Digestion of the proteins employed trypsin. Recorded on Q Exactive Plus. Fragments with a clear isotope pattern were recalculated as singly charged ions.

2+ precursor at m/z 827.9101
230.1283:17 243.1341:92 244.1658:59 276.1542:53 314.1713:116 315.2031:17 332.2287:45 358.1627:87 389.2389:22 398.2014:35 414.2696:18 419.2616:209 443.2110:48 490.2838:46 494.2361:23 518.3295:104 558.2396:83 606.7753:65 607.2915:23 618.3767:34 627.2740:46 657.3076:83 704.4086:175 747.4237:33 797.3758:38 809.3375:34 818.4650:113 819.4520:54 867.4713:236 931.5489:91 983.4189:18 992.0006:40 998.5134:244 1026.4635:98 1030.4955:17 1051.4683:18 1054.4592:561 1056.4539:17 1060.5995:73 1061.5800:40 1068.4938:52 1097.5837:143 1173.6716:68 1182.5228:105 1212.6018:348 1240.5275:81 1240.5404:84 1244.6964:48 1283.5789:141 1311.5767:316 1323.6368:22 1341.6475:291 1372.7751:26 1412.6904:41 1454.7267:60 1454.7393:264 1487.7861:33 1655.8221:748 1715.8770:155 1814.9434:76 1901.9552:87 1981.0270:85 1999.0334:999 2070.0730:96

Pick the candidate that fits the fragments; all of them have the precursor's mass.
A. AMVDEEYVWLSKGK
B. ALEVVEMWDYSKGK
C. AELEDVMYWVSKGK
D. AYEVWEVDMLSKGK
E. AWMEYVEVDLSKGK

Best fit: C

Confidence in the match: near certain, 99%
Explained peaks:
- 332.2287: y3 +KGK
- 419.2616: y4 +S
- 518.3295: y5 +V
- 704.4086: y6 +W
- 867.4713: y7 +Y
- 998.5134: y8 +M
- 1097.5837: y9 +V
- 1212.6018: y10 +D
- 1341.6475: y11 +E
- 1454.7393: y12 +L
- 314.1713: b3 +AEL
- 443.2110: b4 +E
- 558.2396: b5 +D
- 657.3076: b6 +V
- 315.2031: y3-NH3
- 1323.6368: y11-H2O
- 358.1627: internal LED